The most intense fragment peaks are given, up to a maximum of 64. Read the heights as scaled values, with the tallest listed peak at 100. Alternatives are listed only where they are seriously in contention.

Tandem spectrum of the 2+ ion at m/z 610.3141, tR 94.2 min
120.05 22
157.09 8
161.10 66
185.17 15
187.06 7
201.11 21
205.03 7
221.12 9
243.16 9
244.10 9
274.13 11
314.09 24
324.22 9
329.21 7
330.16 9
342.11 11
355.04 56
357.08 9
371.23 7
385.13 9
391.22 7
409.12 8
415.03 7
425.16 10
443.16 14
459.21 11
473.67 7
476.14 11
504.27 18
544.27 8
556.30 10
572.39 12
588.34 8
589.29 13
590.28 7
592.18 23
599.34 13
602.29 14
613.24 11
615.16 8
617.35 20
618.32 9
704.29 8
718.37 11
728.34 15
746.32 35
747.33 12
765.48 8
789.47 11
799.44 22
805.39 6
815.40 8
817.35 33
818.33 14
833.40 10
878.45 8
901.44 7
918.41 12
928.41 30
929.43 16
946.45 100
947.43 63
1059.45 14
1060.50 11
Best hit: FGEGLLEAELAA
Reliability: 99%
Formula: C55H86N12O19 | Calculated mass: 1218.6132 Da | Explained intensity: 54% | Backbone bonds with an ion: 8 of 11 | Protein: Heat shock protein beta-6 (HSPB6, O14558) | Protein's organism: Homo sapiens | Precursor neutral mass: 1218.614 Da | Specificity: one end was not made by the enzyme
Fragment assignments:
b9	946.45
y2	161.10
b9 M+1	947.43
b7	746.32
b8	817.35
b9-H2O	928.41
b8-H2O	799.44
b6	617.35
b5	504.27
b9-H2O M+1	929.43
b7-H2O	728.34
b8 M+1	818.33
b10	1059.45
b6-H2O	599.34
a6	589.29
b7 M+1	747.33
a9	918.41
y3	274.13
a7	718.37
b10 M+1	1060.50
b6 M+1	618.32
b4	391.22
b2-H2O	187.06
b2	205.03

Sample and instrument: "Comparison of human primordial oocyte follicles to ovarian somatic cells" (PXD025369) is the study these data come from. Sample organism: Homo sapiens. Digestion: trypsin. Spectra from Orbitrap Eclipse, fragmentation method HCD. MS2 resolution: low (0.5 m/z tolerance).